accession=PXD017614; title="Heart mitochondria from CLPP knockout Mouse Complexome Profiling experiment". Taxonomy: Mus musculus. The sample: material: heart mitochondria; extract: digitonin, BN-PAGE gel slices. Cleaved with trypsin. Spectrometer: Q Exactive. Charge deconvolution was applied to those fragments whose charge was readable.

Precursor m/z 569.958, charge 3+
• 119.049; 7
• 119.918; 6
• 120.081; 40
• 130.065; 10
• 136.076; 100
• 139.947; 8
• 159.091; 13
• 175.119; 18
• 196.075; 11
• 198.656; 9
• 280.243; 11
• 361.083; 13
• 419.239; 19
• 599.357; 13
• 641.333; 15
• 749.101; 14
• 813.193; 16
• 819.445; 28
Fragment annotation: F immonium 120.081, Y immonium 136.076, y1 175.119, y3 419.239, b5 599.357, b7 819.445
Possible peptides:
  RILTDYGFEGHPFR 0.90
Chemical formula: C79H114N22O21
Monoisotopic mass: 1706.8529 Da
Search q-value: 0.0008
Protein: NADH dehydrogenase [ubiquinone] iron-sulfur protein 3, mitochondrial (Ndufs3, Q9DCT2)
Position in protein: 185-198
Organism: Mus musculus
Measured neutral mass: 1706.852 Da